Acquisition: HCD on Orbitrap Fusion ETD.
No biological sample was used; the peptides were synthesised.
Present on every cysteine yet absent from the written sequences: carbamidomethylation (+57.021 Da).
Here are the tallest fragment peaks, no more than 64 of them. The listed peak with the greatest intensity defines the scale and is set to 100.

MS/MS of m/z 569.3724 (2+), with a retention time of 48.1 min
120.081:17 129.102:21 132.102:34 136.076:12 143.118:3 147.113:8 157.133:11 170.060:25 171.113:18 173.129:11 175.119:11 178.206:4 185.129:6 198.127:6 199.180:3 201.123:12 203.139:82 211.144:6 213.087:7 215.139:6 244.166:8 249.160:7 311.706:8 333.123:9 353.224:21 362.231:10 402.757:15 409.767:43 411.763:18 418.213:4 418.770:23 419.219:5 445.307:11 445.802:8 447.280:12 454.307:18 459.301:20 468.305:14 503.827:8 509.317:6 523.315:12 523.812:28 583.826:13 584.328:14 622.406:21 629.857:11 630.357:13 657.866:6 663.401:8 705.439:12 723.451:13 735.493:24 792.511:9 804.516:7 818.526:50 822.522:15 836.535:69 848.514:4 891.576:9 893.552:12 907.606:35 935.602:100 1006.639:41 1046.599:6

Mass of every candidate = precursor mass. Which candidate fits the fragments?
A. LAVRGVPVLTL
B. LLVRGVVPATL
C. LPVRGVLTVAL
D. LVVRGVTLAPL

C
Matches (b and y ions) = 7 for A, 3 for B, 12 for C and 3 for D.

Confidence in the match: secure, 99%
Ion assignments: {"y1": 132.102, "VA-CO internal": 143.118, "VA internal": 171.113, "TV-CO internal": 173.129, "y2-H2O": 185.129, "TV internal": 201.123, "y2": 203.139, "b2": 211.144, "LT internal": 215.139, "b6²⁺": 311.706, "PVR internal": 353.224, "b8-H2O²⁺": 409.767, "b8²⁺": 418.770, "b9-H2O²⁺": 459.301, "b9²⁺": 468.305, "b10²⁺": 503.827, "PVRGV internal": 509.317, "b6": 622.406, "b7": 735.493, "b8-H2O": 818.526, "b8": 836.535, "a9": 907.606, "b9": 935.602, "b10": 1006.639}